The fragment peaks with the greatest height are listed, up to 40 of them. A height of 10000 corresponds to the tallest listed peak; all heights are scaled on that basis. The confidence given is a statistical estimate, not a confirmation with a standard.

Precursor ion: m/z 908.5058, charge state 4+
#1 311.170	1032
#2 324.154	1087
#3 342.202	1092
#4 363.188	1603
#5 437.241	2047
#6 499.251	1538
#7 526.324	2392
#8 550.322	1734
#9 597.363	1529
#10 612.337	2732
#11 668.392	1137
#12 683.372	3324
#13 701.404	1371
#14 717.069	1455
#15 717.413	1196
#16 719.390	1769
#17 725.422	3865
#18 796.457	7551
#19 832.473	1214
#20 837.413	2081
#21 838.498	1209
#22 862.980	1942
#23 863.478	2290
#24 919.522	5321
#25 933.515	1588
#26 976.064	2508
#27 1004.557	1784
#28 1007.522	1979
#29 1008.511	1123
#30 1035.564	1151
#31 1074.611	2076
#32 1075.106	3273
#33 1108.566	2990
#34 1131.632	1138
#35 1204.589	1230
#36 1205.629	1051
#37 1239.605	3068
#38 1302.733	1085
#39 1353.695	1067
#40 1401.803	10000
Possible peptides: {"ILLFAAQASHHLVPPEIIQSLLMTVANNFVTDK": "90%"}
Modifications: none
Chemical formula: C167H268N42O46S
Calculated mass: 3629.9644 Da
Backbone bonds with an ion: 10 of 32
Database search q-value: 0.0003
Taxon: Homo sapiens
Neutral mass: 3629.994 Da
Annotated peaks: PPE internal 324.154, y_3 363.188, PPEI internal 437.241, PPEII internal 550.322, b_13++ 701.404, y_7 837.413, b_16++ 862.980, b_16++ iso1 863.478, b_17++ 919.522, b_18++ 976.064, y_9 1007.522, b_10-NH3 1035.564, b_20-H2O++ 1074.611, b_20-NH3++ 1075.106, y_10 1108.566, b_21-NH3++ 1131.632, y_11 1239.605, b_12 1302.733, b_13 1401.803

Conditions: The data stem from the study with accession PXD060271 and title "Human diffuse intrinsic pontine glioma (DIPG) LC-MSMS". The sample under study is from Homo sapiens. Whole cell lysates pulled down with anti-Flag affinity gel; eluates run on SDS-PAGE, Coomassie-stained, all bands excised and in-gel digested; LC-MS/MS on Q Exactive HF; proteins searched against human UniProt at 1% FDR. Proteins were proteolysed with trypsin. The fragmentation method was HCD, and the measurements were made on Q Exactive HF.